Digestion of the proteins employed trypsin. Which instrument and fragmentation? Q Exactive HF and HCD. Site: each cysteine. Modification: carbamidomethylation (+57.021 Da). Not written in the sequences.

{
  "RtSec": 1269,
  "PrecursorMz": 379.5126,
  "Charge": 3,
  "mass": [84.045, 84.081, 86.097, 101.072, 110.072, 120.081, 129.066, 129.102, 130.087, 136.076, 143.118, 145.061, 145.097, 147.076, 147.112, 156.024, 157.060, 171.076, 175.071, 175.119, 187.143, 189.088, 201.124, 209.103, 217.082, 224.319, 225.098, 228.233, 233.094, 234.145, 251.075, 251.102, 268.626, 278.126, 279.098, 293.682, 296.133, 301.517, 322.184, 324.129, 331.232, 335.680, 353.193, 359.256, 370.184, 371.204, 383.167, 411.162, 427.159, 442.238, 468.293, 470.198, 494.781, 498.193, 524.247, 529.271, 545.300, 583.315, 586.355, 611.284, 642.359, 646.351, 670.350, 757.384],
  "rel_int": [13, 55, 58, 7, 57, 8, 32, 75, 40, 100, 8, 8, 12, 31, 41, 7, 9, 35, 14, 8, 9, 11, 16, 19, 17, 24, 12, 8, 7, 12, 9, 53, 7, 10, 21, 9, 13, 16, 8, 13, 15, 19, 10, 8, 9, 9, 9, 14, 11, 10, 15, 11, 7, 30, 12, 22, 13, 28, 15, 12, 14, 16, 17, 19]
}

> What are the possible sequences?
TDYDLSAHSK
Confidence in the match: almost certain
Could also be: none close

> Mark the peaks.
84.081: Imm-K-NH3, 86.097: Imm-L/I, 110.072: Imm-H, 129.102: y1-H2O, 130.087: y1-NH3, 136.076: Imm-Y, 147.112: y1, 189.088: a2, 217.082: b2, 234.145: y2, 278.126: int SAH-H2O, 296.133: int SAH, 353.193: y3-H2O, 370.184: y7-H2O++, 371.204: y3, 383.167: int SAHS, 442.238: y4, 529.271: y5, 642.359: y6, 757.384: y7

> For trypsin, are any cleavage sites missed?
Zero missed sites.

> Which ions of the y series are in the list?
y1, y2, y3, y4, y5, y6 and y7.

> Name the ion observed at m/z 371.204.
That's y3 at m/z 371.204, in other words the last 3 residues (HSK), charge 1+.